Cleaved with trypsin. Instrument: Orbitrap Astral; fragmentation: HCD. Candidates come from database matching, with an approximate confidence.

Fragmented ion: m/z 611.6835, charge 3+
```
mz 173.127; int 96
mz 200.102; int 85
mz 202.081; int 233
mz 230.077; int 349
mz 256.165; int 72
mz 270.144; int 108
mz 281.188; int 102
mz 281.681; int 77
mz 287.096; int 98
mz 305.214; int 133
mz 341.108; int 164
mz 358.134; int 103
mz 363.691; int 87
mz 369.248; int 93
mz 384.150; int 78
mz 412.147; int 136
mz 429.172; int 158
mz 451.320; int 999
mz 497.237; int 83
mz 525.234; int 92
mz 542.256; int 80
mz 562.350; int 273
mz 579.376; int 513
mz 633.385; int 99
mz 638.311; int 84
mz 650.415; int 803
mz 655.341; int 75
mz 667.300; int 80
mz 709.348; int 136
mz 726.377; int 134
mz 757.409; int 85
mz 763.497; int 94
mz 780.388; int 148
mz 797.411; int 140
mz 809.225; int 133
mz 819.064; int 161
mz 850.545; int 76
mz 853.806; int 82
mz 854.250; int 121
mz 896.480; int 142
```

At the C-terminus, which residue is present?
Lysine [K].

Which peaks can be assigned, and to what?
y1 +K(+304.21) = 451.320, y2 +Q = 579.376, y3 +A = 650.415, y4 +I = 763.497, b2 +ND = 230.077, b3 +G = 287.096, b4 +A = 358.134, b5 +A = 429.172, b6 +I = 542.256, b7 +L = 655.341, b8 +A = 726.377, b9 +A = 797.411, b10 +V = 896.480, y2-NH3 = 562.350, y2-NH3 2+ = 281.681, y3-NH3 = 633.385, b4-NH3 = 341.108, b5-NH3 = 412.147, b6-NH3 = 525.234, b7-NH3 = 638.311, b8-NH3 = 709.348, b9-NH3 = 780.388, a2 = 202.081, internal AQ = 200.102, internal AAI = 256.165, internal AAIL = 369.248, intact tag = 305.214

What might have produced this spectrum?
NDGAAILAAVSSIAQK(+304.21)
Confidence in the match: 99%
Other contenders: -

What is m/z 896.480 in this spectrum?
The identity of the m/z 896.480 peak is b10: the first 10 residues (NDGAAILAAV), charge 1+.

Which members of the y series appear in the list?
y1, y2, y3 and y4.

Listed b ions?
b2, b3, b4, b5, b6, b7, b8, b9 and b10.